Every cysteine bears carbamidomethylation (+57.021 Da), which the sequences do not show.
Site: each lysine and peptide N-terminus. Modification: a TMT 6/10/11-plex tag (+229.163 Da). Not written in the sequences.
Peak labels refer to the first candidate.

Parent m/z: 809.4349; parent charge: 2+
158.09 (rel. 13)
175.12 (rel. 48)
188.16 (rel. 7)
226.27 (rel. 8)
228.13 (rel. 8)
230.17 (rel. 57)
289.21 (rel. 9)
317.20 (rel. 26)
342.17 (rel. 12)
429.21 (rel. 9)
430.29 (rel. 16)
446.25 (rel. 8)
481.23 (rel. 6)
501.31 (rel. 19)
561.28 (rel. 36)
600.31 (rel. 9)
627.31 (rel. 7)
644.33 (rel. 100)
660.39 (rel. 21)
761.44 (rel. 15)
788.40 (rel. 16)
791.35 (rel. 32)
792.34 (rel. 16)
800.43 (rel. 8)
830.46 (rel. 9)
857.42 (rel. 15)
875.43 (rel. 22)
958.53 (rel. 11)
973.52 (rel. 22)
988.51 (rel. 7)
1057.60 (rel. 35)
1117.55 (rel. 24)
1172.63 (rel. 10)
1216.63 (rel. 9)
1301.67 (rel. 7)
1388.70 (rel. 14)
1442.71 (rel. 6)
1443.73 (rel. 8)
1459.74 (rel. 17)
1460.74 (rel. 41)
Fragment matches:
mz,ion
175.12,y1 +R
501.31,y4 +VQV
830.46,y7 +SIE
958.53,y8 +Q
1057.60,y9 +V
1172.63,y10 +D
1301.67,y11 +E
317.20,b1 +S
446.25,b2 +E
561.28,b3 +D
788.40,b5 +VQ
875.43,b6 +S
988.51,b7 +I
1117.55,b8 +E
1216.63,b9 +V
1443.73,b11 +QV
158.09,y1-NH3
857.42,b6-H2O
289.21,a1
800.43,prec-H2O++
228.13,int(VQ)
230.17,whole tag
Top candidate: SEDVQSIEVQVR, 99%
Elemental formula: C65[13C]4H117N18[15N]O25
Monoisotopic mass: 1616.8573 Da
Precursor error: -1.2 ppm
Explained intensity: 53%
Source protein: Protein mono-ADP-ribosyltransferase PARP14 (PARP14, Q460N5)
Organism: Homo sapiens
Order not fixed by the main ion series: Q10-V11

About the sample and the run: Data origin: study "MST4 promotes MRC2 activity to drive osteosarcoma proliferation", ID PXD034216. The sample derives from Homo sapiens. Sample conditions: strain: SaOS-2; material: osteosarcoma cells; tmt mix: MST4 overexpression and empty vector control, three replicates each. Protease used: trypsin. The instrument was Orbitrap Fusion, and the fragmentation method was HCD.